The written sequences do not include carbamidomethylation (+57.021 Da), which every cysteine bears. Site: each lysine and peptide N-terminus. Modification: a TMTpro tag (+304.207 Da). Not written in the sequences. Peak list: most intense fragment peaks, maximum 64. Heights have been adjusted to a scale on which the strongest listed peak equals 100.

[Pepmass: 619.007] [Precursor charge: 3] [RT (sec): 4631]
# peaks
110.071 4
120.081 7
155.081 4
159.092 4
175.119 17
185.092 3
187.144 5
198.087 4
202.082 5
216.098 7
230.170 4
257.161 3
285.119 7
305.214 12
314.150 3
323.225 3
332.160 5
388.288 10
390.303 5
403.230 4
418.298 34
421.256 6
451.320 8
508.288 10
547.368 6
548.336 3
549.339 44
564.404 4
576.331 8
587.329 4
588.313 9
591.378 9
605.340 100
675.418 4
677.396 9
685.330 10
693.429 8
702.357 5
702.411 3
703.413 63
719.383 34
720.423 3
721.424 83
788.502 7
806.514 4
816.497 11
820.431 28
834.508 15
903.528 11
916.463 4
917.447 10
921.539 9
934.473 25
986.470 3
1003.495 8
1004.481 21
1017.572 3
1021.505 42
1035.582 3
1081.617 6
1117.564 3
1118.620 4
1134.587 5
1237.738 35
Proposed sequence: LMATLSNTNPSFVR
Probability correct: 0.99
Formula: C75[13C]7H136N20[15N]2O24S | Calculated mass: 1853.9994 Da | Protein: Myosin heavy chain 14 (Myh14, A0A8I6A9A3) | Protein positions: 726-739 | Protein's organism: Rattus norvegicus | Measured neutral mass: 1853.999 Da | Residues the ladder does not order: A3-T4, F12-V13
Assigned peaks:
175.119  y1
421.256  y3
508.288  y4
605.340  y5
719.383  y6
820.431  y7
934.473  y8
1021.505  y9
1134.587  y10
418.298  b1
549.339  b2
721.424  b4
834.508  b5
921.539  b6
1035.582  b7
257.161  y2-17
587.329  y5-18
588.313  y5-17
702.357  y6-17
916.463  y8-18
917.447  y8-17
1003.495  y9-18
1004.481  y9-17
1117.564  y10-17
703.413  b4-18
816.497  b5-18
903.528  b6-18
1017.572  b7-18
1118.620  b8-18
390.303  a1
693.429  a4
806.514  a5
185.092  int. PS
198.087  int. NT-18
202.082  int. SN
216.098  int. NT
314.150  int. PSF-18
332.160  int. PSF
120.081  immonium F
305.214  intact tag

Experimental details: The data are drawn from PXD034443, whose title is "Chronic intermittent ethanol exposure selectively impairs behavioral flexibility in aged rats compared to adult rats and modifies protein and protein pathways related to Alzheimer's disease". Organism: Rattus norvegicus. Conditions of this sample: material: hippocampus; time: young adult (8 weeks old at start); tmt mix: ethanol gavage and water gavage rats; fraction: 20. Digestion was done with trypsin. The data come from Q Exactive HF.